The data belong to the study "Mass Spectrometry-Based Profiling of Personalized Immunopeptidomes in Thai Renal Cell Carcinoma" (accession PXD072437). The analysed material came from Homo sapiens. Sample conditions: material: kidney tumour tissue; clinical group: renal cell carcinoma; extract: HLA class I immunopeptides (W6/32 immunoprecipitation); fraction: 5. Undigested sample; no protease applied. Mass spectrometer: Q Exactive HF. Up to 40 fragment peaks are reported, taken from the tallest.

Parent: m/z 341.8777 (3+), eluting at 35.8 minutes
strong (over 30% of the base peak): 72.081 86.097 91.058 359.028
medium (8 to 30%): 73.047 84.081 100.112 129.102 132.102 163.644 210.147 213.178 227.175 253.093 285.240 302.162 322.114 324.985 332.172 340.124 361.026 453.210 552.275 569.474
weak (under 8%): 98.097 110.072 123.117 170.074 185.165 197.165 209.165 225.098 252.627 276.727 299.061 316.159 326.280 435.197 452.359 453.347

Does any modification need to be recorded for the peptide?
None.

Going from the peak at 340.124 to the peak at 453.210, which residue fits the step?
For a gap of 113.086, the match is leucine or isoleucine (L/I), with residue mass 113.084.

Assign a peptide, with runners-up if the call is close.
- DHSLVKVLL 99%

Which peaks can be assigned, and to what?
mz,ion
72.081,imm V
84.081,imm K-NH3
86.097,imm L/I
110.072,imm H
132.102,y1
225.098,a2
227.175,y2-H2O
253.093,b2
322.114,b3-H2O
332.172,b6-NH3 2+
340.124,b3
435.197,b4-H2O
453.210,b4
552.275,b5

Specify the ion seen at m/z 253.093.
The ion b2 gives the peak at m/z 253.093; it corresponds to the first 2 residues (DH), charge 1+.

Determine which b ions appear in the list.
b2, b3, b4 and b5.

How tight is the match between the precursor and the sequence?
Compared with the calculated m/z (341.8781), the error amounts to -1.1 ppm.

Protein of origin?
2-5A-dependent ribonuclease (RNASEL, Q05823), residues 313 to 321.